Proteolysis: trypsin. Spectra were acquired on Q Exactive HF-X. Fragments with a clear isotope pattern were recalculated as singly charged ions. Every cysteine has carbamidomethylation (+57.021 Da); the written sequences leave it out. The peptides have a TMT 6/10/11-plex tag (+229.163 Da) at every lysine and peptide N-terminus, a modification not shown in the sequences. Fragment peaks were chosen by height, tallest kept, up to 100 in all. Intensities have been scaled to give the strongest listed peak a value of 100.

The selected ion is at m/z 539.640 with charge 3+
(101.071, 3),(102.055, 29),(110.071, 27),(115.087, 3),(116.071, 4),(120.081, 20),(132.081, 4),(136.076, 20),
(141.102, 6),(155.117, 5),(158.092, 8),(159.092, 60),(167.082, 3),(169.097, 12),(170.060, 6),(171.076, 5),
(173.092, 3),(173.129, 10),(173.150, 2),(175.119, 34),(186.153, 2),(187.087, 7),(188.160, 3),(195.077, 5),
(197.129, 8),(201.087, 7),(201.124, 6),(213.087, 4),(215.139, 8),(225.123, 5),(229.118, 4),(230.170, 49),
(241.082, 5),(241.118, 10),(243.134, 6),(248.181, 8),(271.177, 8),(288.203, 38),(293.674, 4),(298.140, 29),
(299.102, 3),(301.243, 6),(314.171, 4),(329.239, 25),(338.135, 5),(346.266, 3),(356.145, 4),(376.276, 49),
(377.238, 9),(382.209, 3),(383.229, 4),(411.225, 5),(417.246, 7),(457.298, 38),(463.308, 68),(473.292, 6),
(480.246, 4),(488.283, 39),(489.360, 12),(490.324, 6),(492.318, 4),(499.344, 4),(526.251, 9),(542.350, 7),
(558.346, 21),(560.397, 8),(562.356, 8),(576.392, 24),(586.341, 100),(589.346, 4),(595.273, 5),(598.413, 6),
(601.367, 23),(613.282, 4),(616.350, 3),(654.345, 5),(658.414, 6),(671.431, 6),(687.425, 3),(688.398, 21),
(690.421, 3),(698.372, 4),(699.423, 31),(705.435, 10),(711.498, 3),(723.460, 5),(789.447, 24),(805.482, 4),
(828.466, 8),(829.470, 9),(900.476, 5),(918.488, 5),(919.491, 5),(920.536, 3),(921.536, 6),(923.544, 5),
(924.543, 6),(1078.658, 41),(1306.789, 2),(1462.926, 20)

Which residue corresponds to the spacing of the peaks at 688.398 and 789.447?
The peaks are 101.049 apart, matching threonine (T) with residue mass 101.048.

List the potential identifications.
VQELETSLAELR, secure

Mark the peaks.
101.071 = immonium Q, 102.055 = immonium E, 158.092 = y1-NH3, 175.119 = y1, 230.170 = tag ion, 271.177 = y2-NH3, 288.203 = y2, 301.243 = a1, 314.171 = int. LAE, 329.239 = b1, 417.246 = y3, 457.298 = b2, 488.283 = y4, 558.346 = a3, 586.341 = b3, 601.367 = y5, 671.431 = a4, 688.398 = y6, 699.423 = b4, 789.447 = y7, 828.466 = b5, 829.470 = b5 isotope, 900.476 = y8-H2O, 918.488 = y8, 919.491 = y8 isotope

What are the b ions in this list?
b1, b2, b3, b4 and b5.